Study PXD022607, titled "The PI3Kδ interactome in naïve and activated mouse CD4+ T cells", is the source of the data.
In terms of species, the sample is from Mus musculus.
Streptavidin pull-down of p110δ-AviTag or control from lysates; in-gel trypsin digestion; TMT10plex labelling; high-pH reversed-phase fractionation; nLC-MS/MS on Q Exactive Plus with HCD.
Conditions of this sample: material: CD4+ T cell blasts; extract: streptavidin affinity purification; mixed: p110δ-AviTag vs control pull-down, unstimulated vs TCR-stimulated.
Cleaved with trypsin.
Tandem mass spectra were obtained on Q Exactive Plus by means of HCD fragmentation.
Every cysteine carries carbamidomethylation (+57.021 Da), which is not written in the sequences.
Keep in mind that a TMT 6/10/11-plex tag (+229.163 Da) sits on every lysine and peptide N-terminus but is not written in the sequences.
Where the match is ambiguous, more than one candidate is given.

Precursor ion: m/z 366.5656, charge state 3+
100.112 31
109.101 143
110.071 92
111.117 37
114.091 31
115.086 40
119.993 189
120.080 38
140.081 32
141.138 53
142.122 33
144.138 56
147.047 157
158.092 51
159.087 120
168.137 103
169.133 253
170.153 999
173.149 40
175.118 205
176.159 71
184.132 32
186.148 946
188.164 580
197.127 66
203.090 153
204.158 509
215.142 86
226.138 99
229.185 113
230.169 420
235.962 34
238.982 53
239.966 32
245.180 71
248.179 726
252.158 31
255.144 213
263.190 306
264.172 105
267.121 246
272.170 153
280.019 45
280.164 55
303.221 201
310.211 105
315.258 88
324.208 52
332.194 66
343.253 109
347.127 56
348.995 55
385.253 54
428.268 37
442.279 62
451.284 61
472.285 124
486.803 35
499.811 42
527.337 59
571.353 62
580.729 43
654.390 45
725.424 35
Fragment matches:
- 175.118: y1
- 272.170: y2
- 472.285: y4
- 571.353: y5
- 343.253: b1
- 527.337: b3
- 158.092: y1-NH3
- 255.144: y2-NH3
- 315.258: a1
- 230.169: intact tag
Sequence: LSPVISPR
Confidence: probable, 90%
Mods: only the fixed ones; Elemental formula: C47[13C]4H89N12[15N]O13; Share of listed intensity explained: 16%; From protein: Phosphodiesterase (Pde4d, F6QFD1); Position in protein: 64-71; Protein's organism: Mus musculus; Order not fixed by the main ion series: S2-P3, I5-S6